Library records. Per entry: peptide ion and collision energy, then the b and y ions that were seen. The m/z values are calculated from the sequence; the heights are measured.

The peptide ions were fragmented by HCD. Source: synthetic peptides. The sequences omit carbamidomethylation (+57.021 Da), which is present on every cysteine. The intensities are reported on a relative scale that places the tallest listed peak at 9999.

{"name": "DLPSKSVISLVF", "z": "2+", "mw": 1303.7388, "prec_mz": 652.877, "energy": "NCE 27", "Mz": [166.086, 229.118, 265.155, 326.171, 420.745, 464.261, 465.271, 520.803, 538.821, 541.298, 570.337, 727.398, 840.483, 927.515, 979.582, 1040.599, 1076.635, 1139.667], "intensity": [5751, 4287, 7592, 293, 392, 3171, 532, 1366, 5351, 161, 882, 745, 2185, 6074, 154, 9999, 2019, 1007], "assignment": ["y1", "b2", "y2", "b3", "b8^2", "b9^2", "y4", "b10^2", "y10^2", "b5", "b11^2", "b7", "b8", "b9", "y9", "b10", "y10", "b11"]}

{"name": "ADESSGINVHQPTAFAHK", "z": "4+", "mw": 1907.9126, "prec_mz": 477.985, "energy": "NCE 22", "Mz": [147.113, 187.071, 251.642, 284.172, 287.161, 316.114, 355.209, 386.211, 403.146, 417.219, 450.240, 454.914, 473.921, 502.277, 502.932, 518.770, 531.943, 547.199, 568.304, 573.314, 574.957, 613.299, 625.325, 674.362, 681.867, 710.378, 753.894, 771.415, 797.410], "intensity": [309, 7870, 572, 308, 193, 1743, 359, 743, 413, 1621, 206, 865, 1855, 1142, 4860, 2257, 5312, 961, 1772, 1710, 2318, 1571, 9999, 327, 1152, 4235, 2566, 940, 2502], "assignment": ["y1", "b2", "y4^2", "y2", "y5^2", "b3", "y3", "y7^2", "b4", "y11^3", "y8^2", "y12^3", "y13^3", "y4", "y14^3", "y9^2", "y15^3", "b6", "y10^2", "y5", "y16^3", "y17^3", "y11^2", "y6", "y12^2", "y13^2", "y14^2", "y7", "y15^2"]}

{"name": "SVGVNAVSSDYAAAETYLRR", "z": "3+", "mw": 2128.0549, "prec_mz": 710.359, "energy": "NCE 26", "Mz": [175.119, 187.108, 244.129, 343.198, 457.241, 528.278, 607.320, 627.346, 664.833, 708.349, 751.865, 801.400, 801.410, 836.918, 893.940, 908.495, 943.474, 971.984], "intensity": [157, 1723, 2154, 784, 146, 397, 865, 152, 213, 877, 6074, 5463, 5463, 3447, 9999, 69, 753, 7636], "assignment": ["y1", "b2", "b3", "b4", "b5", "b6", "y10^2", "b7", "y11^2", "y12^2", "y13^2", "y14^2", "b9", "y15^2", "y16^2", "y7", "y17^2", "y18^2"]}

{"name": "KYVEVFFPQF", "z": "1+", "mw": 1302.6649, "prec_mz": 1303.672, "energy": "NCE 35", "Mz": [166.086, 292.166, 294.145, 391.198, 520.277, 619.345, 766.413, 913.482, 1010.535, 1138.593], "intensity": [214, 1405, 1232, 9999, 4411, 5727, 7543, 7880, 633, 690], "assignment": ["y1", "b2", "y2", "y3", "b4", "b5", "b6", "b7", "b8", "b9"]}